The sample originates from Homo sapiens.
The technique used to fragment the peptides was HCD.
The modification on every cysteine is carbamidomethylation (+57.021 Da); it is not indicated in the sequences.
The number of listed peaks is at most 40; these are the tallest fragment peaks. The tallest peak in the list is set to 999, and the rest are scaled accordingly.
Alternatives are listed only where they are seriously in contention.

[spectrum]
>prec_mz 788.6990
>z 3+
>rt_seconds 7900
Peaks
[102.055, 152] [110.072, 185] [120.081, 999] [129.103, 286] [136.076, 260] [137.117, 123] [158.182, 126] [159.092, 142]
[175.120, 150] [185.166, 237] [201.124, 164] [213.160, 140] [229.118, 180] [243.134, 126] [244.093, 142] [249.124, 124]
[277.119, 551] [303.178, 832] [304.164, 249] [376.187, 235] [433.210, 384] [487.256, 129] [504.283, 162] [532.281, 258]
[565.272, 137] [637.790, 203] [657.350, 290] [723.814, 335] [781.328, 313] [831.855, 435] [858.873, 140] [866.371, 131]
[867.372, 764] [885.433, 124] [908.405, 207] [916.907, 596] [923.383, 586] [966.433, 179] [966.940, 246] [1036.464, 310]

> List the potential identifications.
{"GVFEVVATN(+0.98)GDTHLGGEDFDQR": 0.99}

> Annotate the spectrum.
[(102.055, "imm(E)"), (110.072, "imm(H)"), (120.081, "imm(F)"), (129.103, "a2"), (175.120, "y1"), (201.124, "internal-EV-CO"), (229.118, "internal-EV"), (244.093, "internal-DQ"), (249.124, "internal-FE-CO"), (277.119, "internal-FE"), (303.178, "y2"), (304.164, "b3"), (376.187, "internal-VFE"), (433.210, "b4"), (504.283, "a5"), (532.281, "b5"), (565.272, "y4"), (637.790, "y11²⁺"), (723.814, "y13²⁺"), (781.328, "y14²⁺"), (831.855, "y15²⁺"), (866.371, "y7"), (867.372, "y16²⁺"), (908.405, "y17-NH3²⁺"), (916.907, "y17²⁺"), (923.383, "y8"), (966.433, "y18²⁺"), (966.940, "y18²⁺+i"), (1036.464, "y9")]

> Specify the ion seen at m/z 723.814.
Peak m/z 723.814 -> y13²⁺: the last 13 residues (GDTHLGGEDFDQR), charge 2+.